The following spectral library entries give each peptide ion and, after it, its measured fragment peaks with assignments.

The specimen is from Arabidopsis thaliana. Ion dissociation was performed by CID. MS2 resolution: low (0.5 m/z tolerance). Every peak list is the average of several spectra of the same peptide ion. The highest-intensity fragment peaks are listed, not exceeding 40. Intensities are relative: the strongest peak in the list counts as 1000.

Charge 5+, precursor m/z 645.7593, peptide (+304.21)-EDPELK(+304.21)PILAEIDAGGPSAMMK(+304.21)
441.01: 265 | 451.39: 778 (y1) | 484.73: 155 (y6++) | 513.45: 417 (y7++) | 522.38: 251 | 541.98: 723 (y8++) | 544.65: 185 | 548.99: 304 |
577.34: 203 (y9++) | 582.38: 236 (y2) | 611.84: 157 | 615.43: 214 | 629.36: 552 | 630.19: 211 | 632.41: 184 | 633.78: 258 |
635.00: 837 (y10++) | 636.00: 436 | 660.88: 702 (b6++) | 661.54: 434 | 670.08: 183 | 687.74: 164 | 688.49: 172 | 691.61: 1000 (y11++) |
692.77: 183 | 714.74: 166 | 715.41: 780 | 731.02: 242 | 734.25: 639 | 752.87: 186 | 766.15: 267 (b8++) | 791.66: 192 (y13++) |
822.72: 175 (b9++) | 832.46: 447 | 844.24: 203 | 881.84: 227 | 882.56: 153 | 922.73: 537 (b11++) | 953.17: 244 (y16++) | 953.81: 300
P(correct): 99%

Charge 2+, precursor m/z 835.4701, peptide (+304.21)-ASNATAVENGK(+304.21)
533.36: 65 | 546.48: 89 | 577.49: 213 (b3) | 648.47: 177 (b4) | 659.43: 84 | 660.49: 508 | 662.70: 85 | 677.64: 145 |
679.47: 68 | 686.29: 49 | 733.54: 107 | 773.58: 183 | 817.70: 431 | 826.55: 1000 (precursor-H2O++) | 827.24: 631 | 919.50: 360 (b7) |
920.62: 160 (b7 iso1) | 921.55: 189 (y6) | 1022.60: 186 (y7) | 1030.55: 26 (b8-H2O) | 1048.55: 326 (b8) | 1049.58: 67 (b8 iso1) | 1164.66: 17 | 1236.65: 49 |
1294.75: 272 (y10) | 1365.90: 760 | 1367.77: 39 | 1432.02: 34 | 1449.02: 46 | 1451.85: 160 | 1452.73: 58 | 1507.92: 41 |
1510.02: 51 | 1521.72: 35 | 1529.94: 49
P(correct): 99%

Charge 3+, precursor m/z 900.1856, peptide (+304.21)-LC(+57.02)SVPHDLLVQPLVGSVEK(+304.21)
580.38: 74 (y2) | 614.03: 125 (b8++) | 670.49: 173 (b9++) | 671.42: 57 | 719.99: 113 (b10++) | 748.27: 565 | 749.34: 247 | 750.41: 66 |
764.18: 51 | 766.55: 54 (y4) | 777.28: 46 | 784.09: 398 (b11++) | 785.05: 141 | 805.81: 74 | 806.52: 115 (y5-NH3) | 823.36: 103 (y5) |
824.47: 65 (y5 iso1) | 833.74: 51 | 864.03: 48 | 881.59: 51 | 887.67: 51 | 888.78: 58 | 938.64: 172 (b14++) | 967.23: 91 (b15++) |
974.03: 1000 | 974.82: 991 | 975.73: 197 | 988.42: 61 | 989.27: 52 | 1021.79: 60 | 1051.28: 119 (b17-H2O++) | 1059.95: 55 |
1060.84: 49 | 1124.69: 73 (b18++) | 1125.51: 104 | 1132.67: 191 (y8) | 1133.68: 113 (y8 iso1) | 1238.93: 64 | 1239.89: 66 | 1240.84: 58
P(correct): 99%